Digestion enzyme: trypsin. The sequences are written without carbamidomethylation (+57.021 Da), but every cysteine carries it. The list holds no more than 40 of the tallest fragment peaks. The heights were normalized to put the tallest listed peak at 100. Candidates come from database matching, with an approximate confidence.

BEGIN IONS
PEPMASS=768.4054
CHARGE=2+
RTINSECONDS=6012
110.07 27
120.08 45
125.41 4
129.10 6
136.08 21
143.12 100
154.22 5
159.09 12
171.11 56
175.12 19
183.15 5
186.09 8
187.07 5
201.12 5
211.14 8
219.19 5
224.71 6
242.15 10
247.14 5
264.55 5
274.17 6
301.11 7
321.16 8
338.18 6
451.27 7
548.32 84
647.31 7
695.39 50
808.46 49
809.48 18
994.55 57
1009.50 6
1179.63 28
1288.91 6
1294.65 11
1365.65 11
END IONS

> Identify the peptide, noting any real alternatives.
GIADGQWLFPIYR
Posterior probability: 99%

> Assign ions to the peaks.
120.08  F immonium
136.08  Y immonium
143.12  a2
159.09  W immonium
171.11  b2
175.12  y1
183.15  internal-PI-CO
186.09  internal-GQ
187.07  internal-AD
211.14  internal-PI
242.15  b3
301.11  internal-DGQ
321.16  y2-NH3
338.18  y2
451.27  y3
548.32  y4
695.39  y5
808.46  y6
809.48  y6 13C
994.55  y7
1179.63  y9
1294.65  y10

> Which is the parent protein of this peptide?
Outer membrane beta-barrel protein HofC (BB432_07690, A0AAX0RIE3, Helicobacter pylori), residues 234 to 246 (not unique: other genes encoding it, 18).